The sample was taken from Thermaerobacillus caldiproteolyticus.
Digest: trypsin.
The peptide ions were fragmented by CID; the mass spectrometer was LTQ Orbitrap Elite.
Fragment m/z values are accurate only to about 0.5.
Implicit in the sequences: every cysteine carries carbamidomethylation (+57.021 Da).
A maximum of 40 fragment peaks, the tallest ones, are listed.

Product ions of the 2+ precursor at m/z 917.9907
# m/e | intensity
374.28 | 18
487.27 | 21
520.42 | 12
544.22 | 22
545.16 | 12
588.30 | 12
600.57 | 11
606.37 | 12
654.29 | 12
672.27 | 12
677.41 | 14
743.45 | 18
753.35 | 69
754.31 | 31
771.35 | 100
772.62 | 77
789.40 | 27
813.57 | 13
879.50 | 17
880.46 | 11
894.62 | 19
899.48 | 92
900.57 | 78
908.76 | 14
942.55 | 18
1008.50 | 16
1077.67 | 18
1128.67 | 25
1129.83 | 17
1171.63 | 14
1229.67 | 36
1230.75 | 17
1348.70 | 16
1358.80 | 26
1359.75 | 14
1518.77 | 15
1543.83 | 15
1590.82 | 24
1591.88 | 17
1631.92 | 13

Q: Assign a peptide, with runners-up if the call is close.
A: YQGKETWENVIGLIGK
Est. probability: 99%

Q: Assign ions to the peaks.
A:
y5 487.27
b5-H2O 588.30
y6 600.57
b5 606.37
y14++ 772.62
y8 813.57
y9 942.55
y10 1128.67
y10 13C 1129.83
y11 1229.67
y11 13C 1230.75
b11 1348.70
y12 1358.80
y12 13C 1359.75
b13 1518.77
y14 1543.83
b14 1631.92

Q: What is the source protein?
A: Probable cytosol aminopeptidase (pepA, A0A7V9Z7X7), residues 250 to 265.

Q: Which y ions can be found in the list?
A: y5, y6, y8, y9, y10, y11, y12 and y14.

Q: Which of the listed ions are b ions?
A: b5, b11, b13 and b14.